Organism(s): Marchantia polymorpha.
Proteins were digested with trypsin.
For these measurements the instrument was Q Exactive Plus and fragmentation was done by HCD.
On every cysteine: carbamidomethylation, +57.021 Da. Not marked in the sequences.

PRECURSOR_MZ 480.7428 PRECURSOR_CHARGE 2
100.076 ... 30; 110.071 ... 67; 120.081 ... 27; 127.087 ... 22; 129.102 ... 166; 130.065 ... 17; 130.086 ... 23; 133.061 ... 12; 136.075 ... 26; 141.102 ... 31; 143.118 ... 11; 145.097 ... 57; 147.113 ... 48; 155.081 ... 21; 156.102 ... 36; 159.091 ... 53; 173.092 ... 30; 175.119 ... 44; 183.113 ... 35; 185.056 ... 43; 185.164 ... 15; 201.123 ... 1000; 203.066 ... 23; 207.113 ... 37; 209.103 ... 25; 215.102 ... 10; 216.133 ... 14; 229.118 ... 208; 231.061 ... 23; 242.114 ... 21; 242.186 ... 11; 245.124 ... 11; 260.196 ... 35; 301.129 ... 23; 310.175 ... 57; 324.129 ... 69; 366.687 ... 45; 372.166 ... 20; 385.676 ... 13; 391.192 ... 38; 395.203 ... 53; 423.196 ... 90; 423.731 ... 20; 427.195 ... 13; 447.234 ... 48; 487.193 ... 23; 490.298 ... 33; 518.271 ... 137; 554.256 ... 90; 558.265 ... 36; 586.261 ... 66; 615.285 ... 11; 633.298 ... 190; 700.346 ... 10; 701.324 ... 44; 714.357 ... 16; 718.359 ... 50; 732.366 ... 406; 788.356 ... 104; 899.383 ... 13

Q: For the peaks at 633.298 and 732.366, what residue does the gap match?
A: The observed gap, 99.068, agrees with the residue mass of valine (V), 99.068.

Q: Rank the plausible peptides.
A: DIVDAHYK
How sure: 99%
Alternative assignments: none close

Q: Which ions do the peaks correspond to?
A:
* 147.113 = y1
* 310.175 = y2
* 447.234 = y3
* 518.271 = y4
* 633.298 = y5
* 732.366 = y6
* 366.687 = y6++
* 229.118 = b2
* 129.102 = y1-H2O
* 130.086 = y1-NH3
* 615.285 = y5-H2O
* 714.357 = y6-H2O
* 201.123 = a2
* 209.103 = internal AH
* 215.102 = internal VD
* 301.129 = internal HY
* 324.129 = internal DAH
* 372.166 = internal AHY
* 423.196 = internal VDAH
* 487.193 = internal DAHY
* 110.071 = H immonium
* 136.075 = Y immonium